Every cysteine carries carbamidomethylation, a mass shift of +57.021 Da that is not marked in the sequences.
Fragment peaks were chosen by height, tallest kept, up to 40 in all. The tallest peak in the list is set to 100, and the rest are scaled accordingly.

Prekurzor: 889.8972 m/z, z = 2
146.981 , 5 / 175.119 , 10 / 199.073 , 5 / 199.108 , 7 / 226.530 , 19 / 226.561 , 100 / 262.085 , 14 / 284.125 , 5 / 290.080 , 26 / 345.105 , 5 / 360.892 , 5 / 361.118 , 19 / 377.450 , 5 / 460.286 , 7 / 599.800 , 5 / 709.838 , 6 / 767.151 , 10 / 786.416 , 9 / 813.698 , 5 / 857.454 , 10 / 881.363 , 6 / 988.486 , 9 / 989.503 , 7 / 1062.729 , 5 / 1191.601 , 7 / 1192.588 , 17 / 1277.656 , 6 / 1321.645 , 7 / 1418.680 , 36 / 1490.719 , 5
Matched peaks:
ion	m/z
y12	1418.68
b2	290.08
b3	361.12
y10	1192.59
a2	262.09
y7	857.45
y1	175.12
y8	988.49
y6	786.42
y4	460.29
y11	1321.65
y12 2+	709.84
int(PEG)	284.13
Best candidate: CEAPEGFMAYYTALR
Match probability: 99%
PTMs: only the fixed ones | Calculated mass: 1777.7804 Da | Error: -0.3 ppm | Cleavages seen: 9 of 14 | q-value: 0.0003 | Taxon: Fervidobacterium changbaicum | Observed mass: 1777.780 Da | Order taken from the database: C1-E2, G6-F7, T12-L14

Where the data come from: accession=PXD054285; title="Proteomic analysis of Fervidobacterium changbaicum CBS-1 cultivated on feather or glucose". The sample analysed here came from Fervidobacterium changbaicum. Conditions of this sample: strain: CBS-1; genome: CP026721. Proteins were subjected to digestion with trypsin. Instrument: Orbitrap Exploris 480.